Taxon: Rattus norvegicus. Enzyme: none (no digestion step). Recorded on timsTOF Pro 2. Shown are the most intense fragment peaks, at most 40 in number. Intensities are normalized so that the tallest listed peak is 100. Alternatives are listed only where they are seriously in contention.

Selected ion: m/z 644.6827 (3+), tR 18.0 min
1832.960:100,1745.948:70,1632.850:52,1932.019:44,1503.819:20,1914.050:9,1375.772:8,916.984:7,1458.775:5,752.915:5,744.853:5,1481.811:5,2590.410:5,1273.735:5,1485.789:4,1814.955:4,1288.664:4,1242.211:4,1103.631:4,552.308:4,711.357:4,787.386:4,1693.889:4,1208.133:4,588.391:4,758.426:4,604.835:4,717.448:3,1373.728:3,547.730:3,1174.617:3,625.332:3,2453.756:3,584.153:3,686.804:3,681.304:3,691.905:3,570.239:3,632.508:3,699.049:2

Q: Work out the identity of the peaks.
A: 588.391: y5 | 717.448: y6 +E | 1103.631: y9 +KEE | 552.308: y9++ | 1273.735: y11 +VA | 1503.819: y13 +ET | 1632.850: y14 +E | 1745.948: y15 +I | 1832.960: y16 +S | 916.984: y16++ | 1485.789: y13-H2O | 1814.955: y16-H2O | 1932.019: p

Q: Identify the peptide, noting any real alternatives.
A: VSIEETVAKEEESLKLK
Reliability: 99%